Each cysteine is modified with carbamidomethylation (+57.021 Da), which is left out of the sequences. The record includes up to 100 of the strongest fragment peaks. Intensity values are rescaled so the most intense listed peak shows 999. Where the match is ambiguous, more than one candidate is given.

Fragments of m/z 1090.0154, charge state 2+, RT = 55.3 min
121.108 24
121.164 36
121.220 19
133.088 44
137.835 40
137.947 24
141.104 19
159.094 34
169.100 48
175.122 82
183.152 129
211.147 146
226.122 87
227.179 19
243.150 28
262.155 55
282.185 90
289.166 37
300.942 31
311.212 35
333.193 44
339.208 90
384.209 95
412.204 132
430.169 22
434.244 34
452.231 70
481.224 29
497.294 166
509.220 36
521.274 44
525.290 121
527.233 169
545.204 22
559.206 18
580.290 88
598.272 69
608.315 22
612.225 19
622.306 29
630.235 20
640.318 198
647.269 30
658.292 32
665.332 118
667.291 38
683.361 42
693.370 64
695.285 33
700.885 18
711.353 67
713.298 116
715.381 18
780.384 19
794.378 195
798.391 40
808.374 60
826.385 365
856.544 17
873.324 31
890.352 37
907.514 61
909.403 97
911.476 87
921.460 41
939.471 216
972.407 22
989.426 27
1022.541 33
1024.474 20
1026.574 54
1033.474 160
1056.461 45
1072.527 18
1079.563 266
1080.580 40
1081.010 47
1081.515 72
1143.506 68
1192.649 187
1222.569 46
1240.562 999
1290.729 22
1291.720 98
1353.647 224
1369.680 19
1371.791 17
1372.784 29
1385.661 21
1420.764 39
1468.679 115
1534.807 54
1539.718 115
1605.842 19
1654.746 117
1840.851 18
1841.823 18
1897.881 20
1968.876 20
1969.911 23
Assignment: LPAGWDADLPSFDEGSSTASR (0.99)
Modifications: none
Calculated mass: 2177.9865 Da
Mass error: +13.6 ppm
Matched intensity: 69%
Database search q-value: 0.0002
From protein: Transketolase (tkt, A0A1D2K664)
Residues: 336-356
Order taken from the database: S11-F12
Marked peaks: 141.104 int(PA-CO); 159.094 imm(W); 169.100 int(PA); 175.122 y1; 183.152 a2; 211.147 b2; 226.122 int(PAG); 262.155 y2; 282.185 b3; 311.212 a4; 333.193 y3; 339.208 b4; 412.204 int(PAGW); 434.244 y4; 497.294 a5; 521.274 y5; 525.290 b5; 527.233 int(PAGWD); 598.272 int(PAGWDA); 608.315 y6; 622.306 b6-H2O; 640.318 b6; 665.332 y7; 683.361 a7; 711.353 b7; 794.378 y8; 798.391 a8; 808.374 b8-H2O; 826.385 b8; 909.403 y9; 911.476 a9; 921.460 b9-H2O; 939.471 b9; 1024.474 y20-H2O^2; 1033.474 y20^2; 1081.010 p-H2O^2; 1081.515 p-H2O^2 13C; 1143.506 y11; 1240.562 y12; 1353.647 y13; 1385.661 b13; 1468.679 y14; 1539.718 y15; 1654.746 y16; 1968.876 y19

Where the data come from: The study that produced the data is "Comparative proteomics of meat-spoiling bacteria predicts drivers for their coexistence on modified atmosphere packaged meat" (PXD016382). Conditions of this sample: material: bacterial cells; medium: meat simulation medium; time: exponential growth phase. The proteins had been digested by trypsin. The mass spectrometer used was Q Exactive HF-X, with HCD as the fragmentation method.